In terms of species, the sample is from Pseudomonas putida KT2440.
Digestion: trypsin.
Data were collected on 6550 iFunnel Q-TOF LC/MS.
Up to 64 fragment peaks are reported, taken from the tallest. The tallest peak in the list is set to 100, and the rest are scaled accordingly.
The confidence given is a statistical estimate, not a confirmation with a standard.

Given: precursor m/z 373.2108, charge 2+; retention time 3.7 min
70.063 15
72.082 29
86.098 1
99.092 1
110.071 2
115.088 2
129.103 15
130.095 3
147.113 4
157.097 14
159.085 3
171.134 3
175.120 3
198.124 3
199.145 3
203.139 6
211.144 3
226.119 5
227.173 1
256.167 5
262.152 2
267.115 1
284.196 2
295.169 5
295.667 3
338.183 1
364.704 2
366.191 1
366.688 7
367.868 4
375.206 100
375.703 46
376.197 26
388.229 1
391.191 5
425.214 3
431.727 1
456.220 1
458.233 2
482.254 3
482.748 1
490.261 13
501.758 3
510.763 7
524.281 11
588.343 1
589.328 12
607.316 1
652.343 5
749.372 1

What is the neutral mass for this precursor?
In daltons, 744.407, from (m/z − 1.00728) × 2.

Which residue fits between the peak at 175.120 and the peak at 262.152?
Observed difference: 87.032. Matching residue: serine (S). Residue mass: 87.032.

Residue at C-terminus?
Arginine, R.

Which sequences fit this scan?
GVVVESR
How sure: secure

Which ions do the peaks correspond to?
{"y1": 175.12, "y2": 262.15, "y3": 391.19, "y4": 490.26, "y5": 589.33, "y5++": 295.17, "b2": 157.10, "b3": 256.17, "a2": 129.10, "precursor-NH3++": 364.70, "immonium V": 72.08}